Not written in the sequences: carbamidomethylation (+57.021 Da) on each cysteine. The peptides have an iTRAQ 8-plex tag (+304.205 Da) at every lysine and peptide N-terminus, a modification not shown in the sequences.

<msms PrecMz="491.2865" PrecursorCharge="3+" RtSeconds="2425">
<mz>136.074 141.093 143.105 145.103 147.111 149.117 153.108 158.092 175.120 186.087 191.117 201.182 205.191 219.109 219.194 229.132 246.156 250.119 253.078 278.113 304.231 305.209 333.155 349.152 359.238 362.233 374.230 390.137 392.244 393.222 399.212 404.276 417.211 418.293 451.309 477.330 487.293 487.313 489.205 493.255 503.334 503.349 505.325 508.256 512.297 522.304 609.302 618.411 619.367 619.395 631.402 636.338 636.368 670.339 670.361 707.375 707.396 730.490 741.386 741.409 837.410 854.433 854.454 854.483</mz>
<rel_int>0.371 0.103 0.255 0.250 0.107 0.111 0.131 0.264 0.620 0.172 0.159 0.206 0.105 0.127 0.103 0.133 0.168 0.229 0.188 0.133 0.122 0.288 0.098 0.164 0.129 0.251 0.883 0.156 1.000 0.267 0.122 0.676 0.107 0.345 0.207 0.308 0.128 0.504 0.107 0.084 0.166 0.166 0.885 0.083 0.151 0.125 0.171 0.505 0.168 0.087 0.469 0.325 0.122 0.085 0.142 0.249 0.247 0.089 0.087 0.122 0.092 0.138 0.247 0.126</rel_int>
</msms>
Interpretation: SIIFANYIAR
Match probability: 99%
Other possibilities: nothing close
Modifications: only the fixed ones | Molecular formula: C62[13C]7H110N17[15N]O17 | Calculated monoisotopic mass: 1470.8502 Da | Precursor mass error: -8.5 ppm | Bond coverage: 9 of 9 | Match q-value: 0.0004 | Measured neutral mass: 1470.838 Da | Order not shown by the fragments: none
Interpreted peaks: y1 (175.120); y2 (246.156); y3 (359.238); y4 (522.304); y5 (636.338); y6 (707.375); y7 (854.454); b1 (392.244); b2 (505.325); b3 (618.411); y1-17 (158.092); y2-17 (229.132); y7-17 (837.410); b2-18 (487.313); a2 (477.330); internal FAN (333.155); internal ANY (349.152); Imm-Y (136.074)

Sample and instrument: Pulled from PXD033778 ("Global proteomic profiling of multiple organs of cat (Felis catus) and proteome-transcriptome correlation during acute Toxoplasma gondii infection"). Sample species: Felis catus. The sample: time: 7 days post-infection. Protease: trypsin. Instrument = TripleTOF 5600.